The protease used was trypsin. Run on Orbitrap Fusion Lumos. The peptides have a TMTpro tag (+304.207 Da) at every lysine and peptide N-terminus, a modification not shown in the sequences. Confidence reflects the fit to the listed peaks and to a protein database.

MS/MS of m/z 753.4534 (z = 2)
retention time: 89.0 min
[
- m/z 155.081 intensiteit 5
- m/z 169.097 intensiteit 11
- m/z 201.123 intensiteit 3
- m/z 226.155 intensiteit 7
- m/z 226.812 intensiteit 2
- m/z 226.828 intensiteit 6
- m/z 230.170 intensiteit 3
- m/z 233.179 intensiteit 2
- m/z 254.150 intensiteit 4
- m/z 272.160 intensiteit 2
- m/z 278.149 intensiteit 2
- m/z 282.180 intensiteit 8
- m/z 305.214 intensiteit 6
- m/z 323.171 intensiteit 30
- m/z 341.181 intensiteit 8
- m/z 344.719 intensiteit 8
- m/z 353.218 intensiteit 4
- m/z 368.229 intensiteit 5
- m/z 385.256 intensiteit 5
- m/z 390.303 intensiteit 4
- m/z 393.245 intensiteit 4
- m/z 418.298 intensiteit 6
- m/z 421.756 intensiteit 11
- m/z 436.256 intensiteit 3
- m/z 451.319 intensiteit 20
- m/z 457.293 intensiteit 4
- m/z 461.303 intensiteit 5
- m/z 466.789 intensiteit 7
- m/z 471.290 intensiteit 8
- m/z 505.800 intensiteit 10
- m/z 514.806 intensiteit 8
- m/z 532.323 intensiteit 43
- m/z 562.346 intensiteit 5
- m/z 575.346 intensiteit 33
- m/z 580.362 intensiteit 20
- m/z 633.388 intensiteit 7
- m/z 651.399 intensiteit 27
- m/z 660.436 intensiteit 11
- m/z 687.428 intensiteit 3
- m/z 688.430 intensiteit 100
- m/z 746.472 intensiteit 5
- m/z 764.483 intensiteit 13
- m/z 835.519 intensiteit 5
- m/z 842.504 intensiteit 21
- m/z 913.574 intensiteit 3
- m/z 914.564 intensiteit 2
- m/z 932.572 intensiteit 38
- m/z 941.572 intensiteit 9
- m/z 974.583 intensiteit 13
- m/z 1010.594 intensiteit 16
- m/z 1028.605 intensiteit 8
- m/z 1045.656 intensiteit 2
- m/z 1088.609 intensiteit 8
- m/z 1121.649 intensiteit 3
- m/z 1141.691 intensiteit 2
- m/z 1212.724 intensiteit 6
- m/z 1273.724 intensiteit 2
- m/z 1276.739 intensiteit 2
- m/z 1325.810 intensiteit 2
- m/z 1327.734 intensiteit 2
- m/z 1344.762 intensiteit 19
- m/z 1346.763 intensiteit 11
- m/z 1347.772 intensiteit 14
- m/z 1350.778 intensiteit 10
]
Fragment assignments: y3 +PLR at 385.26 | y4 +F at 532.32 | y9 at 1088.61 | b1 +I at 418.30 | b3 +SQ at 633.39 | b4 +I at 746.47 | b6 +LD at 974.58 | b7 +F at 1121.65 | y3-NH3 at 368.23 | a1 at 390.30 | cleaved tag at 305.21
Best match: ISQILDFPLR
Certainty: highly likely, 90%
Competing matches: none close
Chemical formula: C64[13C]7H117N15[15N]2O18; Calculated mass: 1504.8938 Da; Precursor error: -1.0 ppm; Explained intensity: 15%; Observed mass: 1504.892 Da; Order taken from the database: S2-Q3, L5-D6, P8-R10
Further peaks fit a co-eluting peptide: GVNLPGVSIALPALAEK, 3+, precursor 753.13. Ions: y1 at 451.32 | b2 at 461.30 | b3 at 575.35 | y2 at 580.36 | y3 at 651.40 | b4 at 688.43 | y4 at 764.48 | y5 at 835.52 | b6 at 842.50 | y6 at 932.57 | b7 at 941.57 | b8 at 1028.61 | y7 at 1045.66 | b9 at 1141.69 | b10 at 1212.72 | b11 at 1325.81